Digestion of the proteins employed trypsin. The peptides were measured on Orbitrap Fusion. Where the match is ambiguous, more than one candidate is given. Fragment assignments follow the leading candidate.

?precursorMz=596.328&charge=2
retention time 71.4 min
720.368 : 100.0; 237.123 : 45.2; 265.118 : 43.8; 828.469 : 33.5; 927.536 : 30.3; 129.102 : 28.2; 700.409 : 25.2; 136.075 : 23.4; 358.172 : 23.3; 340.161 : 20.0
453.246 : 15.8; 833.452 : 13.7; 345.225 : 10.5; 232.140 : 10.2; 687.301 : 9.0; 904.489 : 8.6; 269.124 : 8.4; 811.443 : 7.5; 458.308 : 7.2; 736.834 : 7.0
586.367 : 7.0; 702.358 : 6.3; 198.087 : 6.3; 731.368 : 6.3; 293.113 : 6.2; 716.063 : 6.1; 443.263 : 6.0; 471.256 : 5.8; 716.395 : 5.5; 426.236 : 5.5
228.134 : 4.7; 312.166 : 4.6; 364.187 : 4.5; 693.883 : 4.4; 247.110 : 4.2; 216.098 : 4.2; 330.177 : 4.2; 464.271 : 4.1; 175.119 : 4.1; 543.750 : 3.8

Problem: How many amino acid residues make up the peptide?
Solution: A total of 10 residues.

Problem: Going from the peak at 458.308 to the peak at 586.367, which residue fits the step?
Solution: Observed 128.059, residue mass 128.059, matched to glutamine (Q).

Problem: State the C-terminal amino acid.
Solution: The residue is arginine (R).

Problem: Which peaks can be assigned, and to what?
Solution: 175.119 -> y1 +R, 232.140 -> y2 +G, 345.225 -> y3 +L, 458.308 -> y4 +I, 586.367 -> y5 +Q, 700.409 -> y6 +N, 828.469 -> y7 +Q, 927.536 -> y8 +V, 464.271 -> y8(2+), 265.118 -> b2 +TY, 364.187 -> b3 +V, 811.443 -> y7-NH3, 247.110 -> b2-H2O, 237.123 -> a2, 228.134 -> internal VQ, 136.075 -> imm. Y

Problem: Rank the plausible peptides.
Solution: TYVQNQILGR
Conf.: confident
Further peaks fit a co-eluting peptide: GGTAAIPGGFGTGK/2 at m/z 595.81, with 216.098 -> b3, 358.172 -> b5, 471.256 -> b6, 720.368 -> y8, 833.452 -> y9, 904.489 -> y10